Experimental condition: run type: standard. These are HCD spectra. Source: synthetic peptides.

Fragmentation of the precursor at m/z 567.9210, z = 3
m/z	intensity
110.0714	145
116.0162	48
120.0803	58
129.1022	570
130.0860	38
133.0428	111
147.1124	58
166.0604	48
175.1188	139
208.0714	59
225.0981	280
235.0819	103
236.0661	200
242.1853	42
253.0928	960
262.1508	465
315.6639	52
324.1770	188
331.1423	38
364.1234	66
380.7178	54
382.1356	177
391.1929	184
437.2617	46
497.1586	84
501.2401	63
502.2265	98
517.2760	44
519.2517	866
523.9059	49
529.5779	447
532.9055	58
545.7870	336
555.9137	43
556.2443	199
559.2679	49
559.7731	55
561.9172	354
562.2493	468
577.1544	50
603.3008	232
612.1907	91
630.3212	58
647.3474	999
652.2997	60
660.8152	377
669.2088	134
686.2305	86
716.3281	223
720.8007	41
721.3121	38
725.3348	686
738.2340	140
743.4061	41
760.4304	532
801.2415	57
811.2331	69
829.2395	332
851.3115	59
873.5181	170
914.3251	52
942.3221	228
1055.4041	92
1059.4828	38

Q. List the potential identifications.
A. DHEDDGC(cam)LLKQESR
Estimated probability: 99%

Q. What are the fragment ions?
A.
110.0714  immonium H
133.0428  immonium C(cam)
175.1188  y1
225.0981  a2
235.0819  b2-H2O
242.1853  int(LK)
253.0928  b2
262.1508  y2
315.6639  y5-NH3^2
324.1770  y5^2
331.1423  int(GC(cam)L)
364.1234  b3-H2O
380.7178  y6^2
382.1356  b3
391.1929  y3
437.2617  y7^2
497.1586  b4
501.2401  y4-H2O
502.2265  y4-NH3
517.2760  y8^2
519.2517  y4
529.5779  y13^3
545.7870  y9^2
561.9172  prec-H2O^3
562.2493  prec-NH3^3
603.3008  y10^2
612.1907  b5
630.3212  y5-NH3
647.3474  y5
652.2997  y11-NH3^2
660.8152  y11^2
669.2088  b6
716.3281  y12-H2O^2
720.8007  b12^2
725.3348  y12^2
743.4061  y6-NH3
760.4304  y6
801.2415  a7
811.2331  b7-H2O
829.2395  b7
873.5181  y7
914.3251  a8
942.3221  b8
1055.4041  b9